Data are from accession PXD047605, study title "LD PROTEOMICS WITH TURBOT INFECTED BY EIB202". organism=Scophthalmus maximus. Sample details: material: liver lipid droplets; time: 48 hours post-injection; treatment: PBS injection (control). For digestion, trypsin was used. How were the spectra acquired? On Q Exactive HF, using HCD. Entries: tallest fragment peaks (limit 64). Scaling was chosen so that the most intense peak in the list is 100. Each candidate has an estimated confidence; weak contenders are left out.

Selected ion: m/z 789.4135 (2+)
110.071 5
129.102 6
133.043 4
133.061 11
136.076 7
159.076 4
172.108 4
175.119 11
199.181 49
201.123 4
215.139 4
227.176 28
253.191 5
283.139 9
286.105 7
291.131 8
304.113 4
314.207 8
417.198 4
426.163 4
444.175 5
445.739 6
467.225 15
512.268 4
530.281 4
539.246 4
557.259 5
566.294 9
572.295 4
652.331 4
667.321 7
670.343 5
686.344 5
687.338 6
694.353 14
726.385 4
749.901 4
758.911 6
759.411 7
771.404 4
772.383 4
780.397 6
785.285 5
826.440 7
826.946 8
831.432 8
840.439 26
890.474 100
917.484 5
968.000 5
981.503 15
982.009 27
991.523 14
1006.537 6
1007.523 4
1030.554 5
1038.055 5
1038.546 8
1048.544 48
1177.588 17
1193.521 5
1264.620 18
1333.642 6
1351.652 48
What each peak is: Y immonium (136.076), int. GT (159.076), y1 (175.119), a2 (199.181), int. LS (201.123), b2 (227.176), int. SSE-H2O (286.105), int. SSE (304.113), b3 (314.207), int. LSSE (417.198), y7(2+) (445.739), y3 (467.225), b5-H2O (512.268), b5 (530.281), y4 (566.294), y12-H2O(2+) (667.321), b7-H2O (670.343), y5 (694.353), y7 (890.474), y8 (991.523), y9 (1048.544), y10 (1177.588), y11 (1264.620), y12-H2O (1333.642), y12 (1351.652)
Potential peptides:
#1 LLSSEGTPVQVYER (secure)
Modified residues: none; Chemical formula: C69H112N18O24; Bond coverage: 10 of 13; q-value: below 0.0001; Observed mass: 1576.812 Da; Stretches of unproven order: P8-V9, Y12-E13